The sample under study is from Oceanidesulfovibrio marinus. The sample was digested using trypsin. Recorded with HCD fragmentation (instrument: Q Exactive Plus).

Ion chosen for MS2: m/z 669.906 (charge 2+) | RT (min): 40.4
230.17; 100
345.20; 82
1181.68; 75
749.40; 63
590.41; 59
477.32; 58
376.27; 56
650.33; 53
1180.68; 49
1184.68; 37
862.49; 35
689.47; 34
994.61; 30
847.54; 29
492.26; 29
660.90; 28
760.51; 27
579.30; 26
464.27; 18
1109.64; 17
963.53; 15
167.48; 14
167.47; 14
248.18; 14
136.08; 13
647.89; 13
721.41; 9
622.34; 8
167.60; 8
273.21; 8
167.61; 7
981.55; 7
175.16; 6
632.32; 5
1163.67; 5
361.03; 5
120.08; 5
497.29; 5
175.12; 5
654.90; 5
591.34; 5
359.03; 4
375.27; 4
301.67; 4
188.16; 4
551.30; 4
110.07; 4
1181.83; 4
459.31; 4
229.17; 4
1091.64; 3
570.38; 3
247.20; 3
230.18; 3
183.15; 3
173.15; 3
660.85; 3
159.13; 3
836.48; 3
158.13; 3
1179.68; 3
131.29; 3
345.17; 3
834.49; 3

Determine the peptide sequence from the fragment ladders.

For the precursor at m/z 669.906 in charge state 2+, the neutral mass is 1337.797 Da.

From a start of water plus a proton (19.018), the y ions read from the C-terminal end:
y1 376.27: +357.25 = K(+229.16)
y2 477.32: +101.05 = T
y3 590.41: +113.09 = L/I
y4 689.47: +99.06 = V
y5 760.51: +71.04 = A
y6 847.54: +87.03 = S
y7 994.61: +147.07 = F
Final y -> MH+: 344.19 = D with the terminal +229.16

b-ion ladder, read starting at the N-terminus, from a single proton (1.007):
b1 345.20: +344.19 = D with the terminal +229.16
b2 492.26: +147.06 = F
b3 579.30: +87.04 = S
b4 650.33: +71.03 = A
b5 749.40: +99.07 = V
b6 862.49: +113.09 = L/I
b7 963.53: +101.04 = T
Last b ion to whole peptide (MH+, less water): 357.26 = K(+229.16)

The match is [TMT6plex]-DFSAVLTK[TMT6plex] (calculated mass 1337.796 Da). These steps cannot tell L from I.

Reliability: 0.99
Peaks accounted for: 230.17 is tag ion | 345.20 is b1 | 749.40 is b5 | 590.41 is y3 | 477.32 is y2 | 376.27 is y1 | 650.33 is b4 | 862.49 is b6 | 689.47 is y4 | 994.61 is y7 | 847.54 is y6 | 492.26 is b2 | 660.90 is parent-H2O++ | 760.51 is y5 | 579.30 is b3 | 464.27 is a2 | 963.53 is b7 | 721.41 is a5 | 622.34 is a4 | 632.32 is b4-H2O | 120.08 is imm. F | 551.30 is a3 | 459.31 is y2-H2O | 834.49 is a6